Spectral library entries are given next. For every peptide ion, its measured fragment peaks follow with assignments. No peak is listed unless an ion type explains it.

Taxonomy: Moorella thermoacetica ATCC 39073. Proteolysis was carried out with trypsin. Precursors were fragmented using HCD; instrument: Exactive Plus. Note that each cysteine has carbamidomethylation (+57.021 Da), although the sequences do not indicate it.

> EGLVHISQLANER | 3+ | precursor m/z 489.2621
101.071|36% [imm Q] 102.055|21% [a1] 110.071|61% [imm H] 158.092|14% [y1-NH3] 169.060|20% [b2-H2O] 175.119|100% [y1]
304.164|13% [y2] 350.220|11% [LVH internal] 401.177|15% [y3-NH3] 418.204|79% [y3] 518.271|73% [b5-H2O] 534.289|13% [y9^2]
602.324|65% [y5] 631.355|61% [b6-H2O] 713.357|18% [y6-NH3] 718.390|26% [b7-H2O] 730.383|13% [y6] 817.414|25% [y7]
846.445|36% [b8-H2O]
Match confidence: 99%

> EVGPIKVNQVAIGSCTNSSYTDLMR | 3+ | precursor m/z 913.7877
201.123|28% [a2] 229.118|11% [b2] 243.109|9% [NQ internal] 306.159|17% [y2] 342.177|9% [VNQ internal] 419.244|41% [y3]
470.273|9% [KVNQ internal] 474.269|16% [b9-H2O^2] 478.267|12% [b5-H2O] 483.273|22% [b9^2] 524.300|9% [b10-NH3^2] 532.809|16% [b10^2]
534.271|19% [y4] 568.329|19% [b11^2] 635.317|32% [y5] 705.431|12% [b7-H2O] 723.436|9% [b7] 798.380|35% [y6]
819.480|10% [b8-H2O] 885.412|53% [y7] 947.536|14% [b9-H2O] 965.543|39% [b9] 972.445|56% [y8] 1064.617|15% [b10]
1069.468|14% [y9-NH3] 1086.489|53% [y9] 1117.639|9% [b11-H2O] 1118.644|10% [b11-H2O+i] 1135.649|42% [b11] 1170.509|13% [y10-NH3]
1187.535|59% [y10] 1248.744|19% [b12] 1347.565|34% [y11] 1434.602|30% [y12] 1473.616|17% [y13-H2O] 1474.608|21% [y13-NH3]
1491.620|100% [y13] 1604.704|23% [y14] 1675.752|15% [y15]
Match confidence: 99%

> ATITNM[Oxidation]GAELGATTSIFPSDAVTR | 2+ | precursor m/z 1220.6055
175.119|9% [y1] 262.085|4% [NM[Oxidation] internal] 268.165|6% [b3-H2O] 276.166|10% [y2] 363.132|3% [TNM[Oxidation] internal] 369.213|4% [b4-H2O]
375.235|5% [y3] 387.225|3% [b4] 390.143|3% [NM[Oxidation]GA internal] 446.271|32% [y4] 483.253|3% [b5-H2O] 484.242|3% [b5-NH3]
561.297|4% [y5] 630.289|4% [b6-H2O] 631.278|7% [b6-NH3] 687.310|3% [b7-H2O] 688.293|5% [b7-NH3] 705.321|3% [b7]
727.367|3% [y7-H2O] 728.358|4% [y7-NH3] 745.382|100% [y7] 758.349|4% [b8-H2O] 759.335|4% [b8-NH3] 776.358|3% [b8]
887.389|7% [b9-H2O] 888.373|6% [b9-NH3] 892.450|68% [y8] 905.403|7% [b9] 1000.472|4% [b10-H2O] 1001.466|5% [b10-NH3]
1005.532|13% [y9] 1018.478|4% [b10] 1057.496|3% [b11-H2O] 1092.564|22% [y10] 1128.531|3% [b12-H2O] 1193.615|19% [y11]
1294.661|34% [y12] 1365.700|18% [y13] 1404.704|5% [y14-H2O] 1405.688|3% [y14-NH3] 1422.720|76% [y14] 1535.802|32% [y15]
1646.839|4% [y16-H2O] 1664.845|22% [y16] 1735.878|8% [y17] 1875.942|3% [y19-CH4SO] 1939.949|3% [y19]
Match confidence: 99%

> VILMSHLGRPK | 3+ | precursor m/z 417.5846
104.053|4% [imm M] 110.071|22% [imm H] 129.102|26% [y1-H2O] 130.086|7% [y1-NH3] 147.113|11% [y1] 185.165|100% [a2]
197.103|6% [SH-CO internal] 199.180|12% [IL-CO internal] 213.160|21% [b2] 217.136|29% [LM-CO internal] 225.098|14% [SH internal] 227.176|9% [IL internal]
244.165|7% [y2] 245.131|10% [LM internal] 251.150|4% [HL internal] 338.183|5% [SHL internal] 354.219|29% [y6^2] 388.729|5% [b7-H2O^2]
397.735|38% [b7^2] 457.287|36% [b4] 463.255|26% [y8^2] 510.789|5% [y9-H2O^2] 519.797|54% [y9^2] 570.372|32% [y5]
576.337|18% [y10^2] 707.431|12% [y6] 794.461|30% [b7] 925.501|9% [y8]
Match confidence: 99%

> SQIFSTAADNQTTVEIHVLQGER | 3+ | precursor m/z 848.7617
175.119|12% [y1] 185.165|6% [VL-CO internal] 188.103|3% [a2] 198.087|2% [b2-H2O] 199.071|6% [b2-NH3] 213.160|4% [VL internal]
216.098|100% [b2] 233.165|6% [IF-CO internal] 235.107|2% [FS internal] 243.109|2% [NQ internal] 261.159|4% [IF internal] 312.155|3% [b3-NH3]
329.182|29% [b3] 348.191|2% [IFS internal] 361.183|11% [y3] 476.251|3% [b4] 489.240|10% [y4] 602.326|23% [y5]
691.378|2% [y12^2] 701.395|13% [y6] 812.425|8% [y14^2] 838.452|33% [y7] 869.940|6% [y15^2] 896.949|2% [y16-NH3^2]
905.457|12% [y16^2] 940.976|8% [y17^2] 951.537|15% [y8] 982.988|3% [y18-NH3^2] 991.499|7% [y18^2] 1026.504|4% [y19-NH3^2]
1035.018|11% [y19^2] 1080.579|25% [y9] 1099.552|2% [y20-H2O^2] 1100.045|4% [y20-NH3^2] 1108.552|9% [y20^2] 1165.086|3% [y21^2]
1179.646|12% [y10] 1280.698|16% [y11] 1381.744|18% [y12] 1509.801|4% [y13] 1623.845|4% [y14] 1738.866|4% [y15]
1809.903|3% [y16]
Match confidence: 99%